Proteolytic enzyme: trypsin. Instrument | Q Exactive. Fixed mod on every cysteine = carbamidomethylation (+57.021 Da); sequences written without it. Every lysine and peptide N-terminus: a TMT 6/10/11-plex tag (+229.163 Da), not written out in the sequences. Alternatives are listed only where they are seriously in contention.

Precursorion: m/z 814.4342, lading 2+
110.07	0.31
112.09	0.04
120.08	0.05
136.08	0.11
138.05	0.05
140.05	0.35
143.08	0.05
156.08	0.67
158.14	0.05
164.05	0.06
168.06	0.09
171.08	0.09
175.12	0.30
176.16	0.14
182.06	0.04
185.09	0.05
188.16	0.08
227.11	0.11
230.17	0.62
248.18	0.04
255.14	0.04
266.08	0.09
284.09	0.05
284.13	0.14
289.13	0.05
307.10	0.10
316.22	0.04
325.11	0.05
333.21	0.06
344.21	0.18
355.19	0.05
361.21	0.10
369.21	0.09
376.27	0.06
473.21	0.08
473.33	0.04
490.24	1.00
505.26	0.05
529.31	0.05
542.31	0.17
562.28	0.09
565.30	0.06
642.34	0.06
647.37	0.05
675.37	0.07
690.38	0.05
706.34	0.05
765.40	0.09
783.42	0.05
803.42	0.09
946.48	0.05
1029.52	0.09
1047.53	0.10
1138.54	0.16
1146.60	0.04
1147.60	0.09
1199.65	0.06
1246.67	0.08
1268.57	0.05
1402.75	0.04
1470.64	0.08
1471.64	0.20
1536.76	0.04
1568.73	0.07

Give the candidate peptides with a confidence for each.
{"NPTPSGYTVVVGAH": 0.99}

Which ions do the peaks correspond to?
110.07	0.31 [H immonium]
112.09	0.04 [unknown]
120.08	0.05 [unknown]
136.08	0.11 [Y immonium]
138.05	0.05 [unknown]
140.05	0.35 [unknown]
143.08	0.05 [unknown]
156.08	0.67 [y1]
158.14	0.05 [unknown]
164.05	0.06 [unknown]
168.06	0.09 [unknown]
171.08	0.09 [unknown]
175.12	0.30 [unknown]
176.16	0.14 [unknown]
182.06	0.04 [unknown]
185.09	0.05 [unknown]
188.16	0.08 [unknown]
227.11	0.11 [y2]
230.17	0.62 [cleaved tag]
248.18	0.04 [unknown]
255.14	0.04 [unknown]
266.08	0.09 [unknown]
284.09	0.05 [unknown]
284.13	0.14 [y3]
289.13	0.05 [unknown]
307.10	0.10 [unknown]
316.22	0.04 [a1]
325.11	0.05 [unknown]
333.21	0.06 [unknown]
344.21	0.18 [b1]
355.19	0.05 [unknown]
361.21	0.10 [unknown]
369.21	0.09 [unknown]
376.27	0.06 [unknown]
473.21	0.08 [unknown]
473.33	0.04 [unknown]
490.24	1.00 [unknown]
505.26	0.05 [unknown]
529.31	0.05 [unknown]
542.31	0.17 [b3]
562.28	0.09 [unknown]
565.30	0.06 [unknown]
642.34	0.06 [unknown]
647.37	0.05 [unknown]
675.37	0.07 [unknown]
690.38	0.05 [unknown]
706.34	0.05 [unknown]
765.40	0.09 [unknown]
783.42	0.05 [b6]
803.42	0.09 [unknown]
946.48	0.05 [b7]
1029.52	0.09 [b8-H2O]
1047.53	0.10 [b8]
1138.54	0.16 [unknown]
1146.60	0.04 [b9]
1147.60	0.09 [unknown]
1199.65	0.06 [unknown]
1246.67	0.08 [unknown]
1268.57	0.05 [unknown]
1402.75	0.04 [unknown]
1470.64	0.08 [unknown]
1471.64	0.20 [unknown]
1536.76	0.04 [unknown]
1568.73	0.07 [unknown]

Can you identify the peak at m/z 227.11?
m/z 227.11 = y2; the last 2 residues (AH), charge 1+.

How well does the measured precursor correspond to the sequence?
A theoretical m/z of 814.4357 puts the error at -1.9 ppm.

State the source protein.
Peptidase S1 domain-containing protein (NEMVEDRAFT_v1g105779, A7S5Y0), residues 47 to 60.